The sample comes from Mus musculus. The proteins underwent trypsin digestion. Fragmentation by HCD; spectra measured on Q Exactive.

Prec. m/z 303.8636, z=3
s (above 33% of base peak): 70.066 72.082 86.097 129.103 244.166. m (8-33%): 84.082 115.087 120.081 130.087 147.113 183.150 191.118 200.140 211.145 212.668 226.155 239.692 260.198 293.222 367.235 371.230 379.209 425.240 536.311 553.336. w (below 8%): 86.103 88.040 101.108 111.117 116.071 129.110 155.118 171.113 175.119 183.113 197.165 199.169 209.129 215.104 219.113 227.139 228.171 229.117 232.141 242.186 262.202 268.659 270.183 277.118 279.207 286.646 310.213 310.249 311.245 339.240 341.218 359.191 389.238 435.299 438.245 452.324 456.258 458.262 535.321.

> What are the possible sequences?
LKPLVDPK [almost certain, 99%]

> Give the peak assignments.
| m/z | ion |
|---|---|
| 70.07 | immonium P |
| 72.08 | immonium V |
| 84.08 | immonium K-NH3 |
| 86.10 | immonium L/I |
| 88.04 | immonium D |
| 101.11 | immonium K |
| 129.10 | y1-H2O |
| 130.09 | y1-NH3 |
| 147.11 | y1 |
| 183.15 | PL-CO internal |
| 191.12 | y5(3+) |
| 211.15 | PL internal |
| 215.10 | VD internal |
| 226.16 | y2-H2O |
| 227.14 | y2-NH3 |
| 242.19 | b2 |
| 244.17 | y2 |
| 310.21 | PLV internal |
| 311.25 | a3 |
| 339.24 | b3 |
| 359.19 | y3 |
| 425.24 | PLVD internal |
| 435.30 | b4-NH3 |
| 452.32 | b4 |
| 458.26 | y4 |
| 553.34 | y5-H2O |